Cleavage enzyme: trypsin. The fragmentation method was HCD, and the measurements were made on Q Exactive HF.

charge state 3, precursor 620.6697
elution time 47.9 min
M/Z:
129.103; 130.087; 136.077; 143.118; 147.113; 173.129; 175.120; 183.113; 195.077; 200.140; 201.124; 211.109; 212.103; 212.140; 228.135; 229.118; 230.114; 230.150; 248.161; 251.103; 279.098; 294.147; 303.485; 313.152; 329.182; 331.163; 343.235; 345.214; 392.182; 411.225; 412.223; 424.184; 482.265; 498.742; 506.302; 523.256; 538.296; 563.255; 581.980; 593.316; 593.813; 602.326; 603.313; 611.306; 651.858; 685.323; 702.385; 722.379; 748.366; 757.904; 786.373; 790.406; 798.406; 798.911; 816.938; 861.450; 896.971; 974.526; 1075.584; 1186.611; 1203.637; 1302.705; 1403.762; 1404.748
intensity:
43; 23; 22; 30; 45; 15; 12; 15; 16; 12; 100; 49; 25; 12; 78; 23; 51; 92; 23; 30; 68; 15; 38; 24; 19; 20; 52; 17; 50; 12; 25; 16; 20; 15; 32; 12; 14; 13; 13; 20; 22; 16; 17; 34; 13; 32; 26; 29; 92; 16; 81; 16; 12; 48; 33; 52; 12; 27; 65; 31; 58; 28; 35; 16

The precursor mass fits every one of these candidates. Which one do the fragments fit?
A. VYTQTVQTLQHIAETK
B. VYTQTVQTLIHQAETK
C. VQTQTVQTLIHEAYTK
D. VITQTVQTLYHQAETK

Answer: C
How many b and y ions match? 2 for A, 2 for B, 19 for C and 2 for D.

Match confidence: firm
Marked peaks:
- 201.124: internal-TV
- 230.150: y2-H2O
- 748.366: y6
- 228.135: b2
- 1075.584: y9
- 1203.637: y10
- 861.450: y7
- 230.114: internal-QT
- 211.109: b2-NH3
- 147.113: y1
- 129.103: y1-H2O
- 1403.762: y12
- 611.306: y5
- 816.938: y14++
- 1186.611: y10-NH3
- 1302.705: y11
- 974.526: y8
- 702.385: y12++
- 212.103: internal-QT-H2O
- 313.152: internal-TQT-H2O
- 248.161: y2
- 130.087: y1-NH3
- 136.077: imm(Y)
- 593.813: y10-NH3++
- 331.163: internal-TQT
- 593.316: y10-H2O++
- 482.265: y4
- 329.182: b3
- 602.326: y10++
- 757.904: y13-NH3++
- 173.129: internal-TV-CO
- 183.113: internal-TV-H2O
- 538.296: y9++
- 651.858: y11++
- 798.406: b14-NH3++
- 411.225: y3
- 200.140: a2